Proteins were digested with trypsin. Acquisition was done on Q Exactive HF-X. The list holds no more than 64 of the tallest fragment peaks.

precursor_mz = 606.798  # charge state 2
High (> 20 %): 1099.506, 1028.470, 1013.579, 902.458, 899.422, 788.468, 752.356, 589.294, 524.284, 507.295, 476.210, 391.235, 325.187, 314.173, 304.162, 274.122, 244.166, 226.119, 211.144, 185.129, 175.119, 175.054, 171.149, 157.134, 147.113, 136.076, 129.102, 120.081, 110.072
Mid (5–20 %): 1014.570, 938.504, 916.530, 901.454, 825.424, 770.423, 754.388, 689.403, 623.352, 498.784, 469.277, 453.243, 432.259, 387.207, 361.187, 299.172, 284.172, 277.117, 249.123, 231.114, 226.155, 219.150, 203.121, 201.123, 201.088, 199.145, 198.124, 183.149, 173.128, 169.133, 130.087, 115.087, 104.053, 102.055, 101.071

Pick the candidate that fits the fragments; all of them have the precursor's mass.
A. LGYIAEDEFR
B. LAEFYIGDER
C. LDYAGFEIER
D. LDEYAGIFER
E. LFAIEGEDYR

Answer: B (LAEFYIGDER). For the b and y ions, the match counts are 2 for A, 10 for B, 3 for C, 3 for D and 2 for E.

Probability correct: 0.99
Peak identities:
175.119 → y(1)
304.162 → y(2)
476.210 → y(4)
589.294 → y(5)
752.356 → y(6)
899.422 → y(7)
1028.470 → y(8)
1099.506 → y(9)
185.129 → b(2)
314.173 → b(3)
157.134 → a(2)
102.055 → immonium E
120.081 → immonium F
136.076 → immonium Y